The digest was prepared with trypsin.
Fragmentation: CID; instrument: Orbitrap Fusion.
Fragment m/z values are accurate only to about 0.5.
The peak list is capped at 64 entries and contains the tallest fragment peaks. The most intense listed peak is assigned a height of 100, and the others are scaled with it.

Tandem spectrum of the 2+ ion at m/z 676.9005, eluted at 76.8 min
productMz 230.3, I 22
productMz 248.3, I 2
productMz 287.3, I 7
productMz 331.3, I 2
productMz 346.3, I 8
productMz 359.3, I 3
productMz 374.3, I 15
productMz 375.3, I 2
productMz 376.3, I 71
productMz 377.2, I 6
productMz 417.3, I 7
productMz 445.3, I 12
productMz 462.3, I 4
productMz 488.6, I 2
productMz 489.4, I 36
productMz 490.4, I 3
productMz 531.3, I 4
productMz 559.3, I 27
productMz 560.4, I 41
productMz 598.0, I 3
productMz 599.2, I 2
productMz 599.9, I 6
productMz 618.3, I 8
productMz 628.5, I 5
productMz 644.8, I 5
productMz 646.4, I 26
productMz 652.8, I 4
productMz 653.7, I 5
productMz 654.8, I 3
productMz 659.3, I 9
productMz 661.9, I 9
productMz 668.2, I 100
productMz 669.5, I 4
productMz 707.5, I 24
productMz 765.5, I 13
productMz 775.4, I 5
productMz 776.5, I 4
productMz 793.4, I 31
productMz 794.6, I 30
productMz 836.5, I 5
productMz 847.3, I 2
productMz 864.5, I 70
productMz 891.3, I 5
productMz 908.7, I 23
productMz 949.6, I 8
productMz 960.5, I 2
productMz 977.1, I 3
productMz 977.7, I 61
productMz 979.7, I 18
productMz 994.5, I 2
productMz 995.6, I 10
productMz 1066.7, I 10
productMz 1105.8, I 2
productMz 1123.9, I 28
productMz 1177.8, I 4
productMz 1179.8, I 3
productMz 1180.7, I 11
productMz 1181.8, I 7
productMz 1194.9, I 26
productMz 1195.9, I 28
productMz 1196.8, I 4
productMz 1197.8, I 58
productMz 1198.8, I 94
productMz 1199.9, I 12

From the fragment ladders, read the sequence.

Precursor m/z 676.9005 at 2+ works out to 1351.786 Da neutral mass.

The y ions, taken from the C-terminus, build up from water plus a proton (19.018):
y1 376.3: +357.3 = K(+229.16)
y2 489.4: +113.1 = L/I
y3 560.4: +71.0 = A
y4 707.5: +147.1 = F
y6 908.7: +201.2 = a gap that fits N + S (order open)
y7 979.7: +71.0 = A
y8 1066.7: +87.0 = S
Spacing between the final y ion and MH+: 286.1 = G with the terminal +229.16

With a proton (1.007) as the starting point, the b ladder from the N-terminus reads:
b1 287.3: +286.3 = G with the terminal +229.16
b2 374.3: +87.0 = S
b3 445.3: +71.0 = A
b4 559.3: +114.0 = N
b5 646.4: +87.1 = S
b6 793.4: +147.0 = F
b7 864.5: +71.1 = A
b8 977.7: +113.2 = L/I
Remaining mass between the last b ion and MH+ - H2O: 357.1 = K(+229.16)

(tmt)-GSANSFAIK(tmt) is the matched peptide, and its calculated mass is 1351.787 Da. Telling L from I takes more than these masses.

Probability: 99%
Annotation:
376.3 y1
489.4 y2
560.4 y3
707.5 y4
908.7 y6
979.7 y7
1066.7 y8
287.3 b1
374.3 b2
445.3 b3
559.3 b4
646.4 b5
793.4 b6
864.5 b7
977.7 b8
359.3 y1-NH3
628.5 b5-H2O
775.4 b6-H2O
960.5 b8-NH3
346.3 a2
417.3 a3
618.3 a5
765.5 a6
836.5 a7
949.6 a8
668.2 precursor-H2O 2+
375.3 b2 isotope
377.2 y1 isotope